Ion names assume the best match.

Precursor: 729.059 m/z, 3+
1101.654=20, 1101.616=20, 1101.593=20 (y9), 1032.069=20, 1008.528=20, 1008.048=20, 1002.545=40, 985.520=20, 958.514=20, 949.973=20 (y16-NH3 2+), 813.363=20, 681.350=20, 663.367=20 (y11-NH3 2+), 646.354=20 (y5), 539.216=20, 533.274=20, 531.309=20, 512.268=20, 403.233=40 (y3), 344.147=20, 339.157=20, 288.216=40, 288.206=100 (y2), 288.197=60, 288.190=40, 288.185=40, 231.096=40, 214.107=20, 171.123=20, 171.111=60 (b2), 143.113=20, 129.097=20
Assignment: GIVNQTTEQLVEQVDKDLR [probable]
PTMs: none
Molecular formula: C92H157N27O34
Share of listed intensity explained: 30%
Bonds covered: 5 of 18

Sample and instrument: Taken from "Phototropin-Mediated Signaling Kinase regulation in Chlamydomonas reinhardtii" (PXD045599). The specimen is from Chlamydomonas reinhardtii. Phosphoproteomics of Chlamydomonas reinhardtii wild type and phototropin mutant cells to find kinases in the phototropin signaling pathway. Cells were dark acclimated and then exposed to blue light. The proteins underwent trypsin digestion. Acquisition was done on TripleTOF 5600.